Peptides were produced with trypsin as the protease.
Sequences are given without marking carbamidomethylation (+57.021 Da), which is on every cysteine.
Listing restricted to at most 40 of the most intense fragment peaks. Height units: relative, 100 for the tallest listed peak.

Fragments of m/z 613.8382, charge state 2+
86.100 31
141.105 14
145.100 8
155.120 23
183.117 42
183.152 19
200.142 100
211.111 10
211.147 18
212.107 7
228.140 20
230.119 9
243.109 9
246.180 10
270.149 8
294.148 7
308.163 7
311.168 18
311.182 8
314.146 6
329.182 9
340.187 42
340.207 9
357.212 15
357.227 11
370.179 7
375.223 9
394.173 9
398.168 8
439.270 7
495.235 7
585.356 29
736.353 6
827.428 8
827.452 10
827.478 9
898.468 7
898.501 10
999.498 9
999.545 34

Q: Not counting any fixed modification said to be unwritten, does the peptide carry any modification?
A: No modification to report.

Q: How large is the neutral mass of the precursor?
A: The m/z less the proton mass (1.00728), all multiplied by 2, is 1225.662 Da.

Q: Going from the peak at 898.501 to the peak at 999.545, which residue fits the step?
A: The step is 101.044; threonine (T) has residue mass 101.048 and matches it.

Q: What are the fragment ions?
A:
ion	m/z
y2 +VK	246.18
y3 +E	375.22
y5 +PI	585.36
y8 +GAN	827.45
y9 +A	898.50
y10 +T	999.55
b3 +NIT	329.18
y3-H2O	357.21
b2-NH3	211.11
b3-H2O	311.17
a2	200.14
int GAN	243.11
int AGAN	314.15
int PIE	340.19

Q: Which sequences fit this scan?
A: NITAGANPIEVK
P(correct): 0.99
Next best: none

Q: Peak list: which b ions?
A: b3.

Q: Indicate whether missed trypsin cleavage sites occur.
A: The peptide contains none.

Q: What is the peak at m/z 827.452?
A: Ion y8 is the peak at m/z 827.452: the last 8 residues (GANPIEVK), charge 1+.

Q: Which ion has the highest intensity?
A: The peak at m/z 200.142 belongs to a2, i.e. the first 2 residues (NI), charge 1+, minus CO.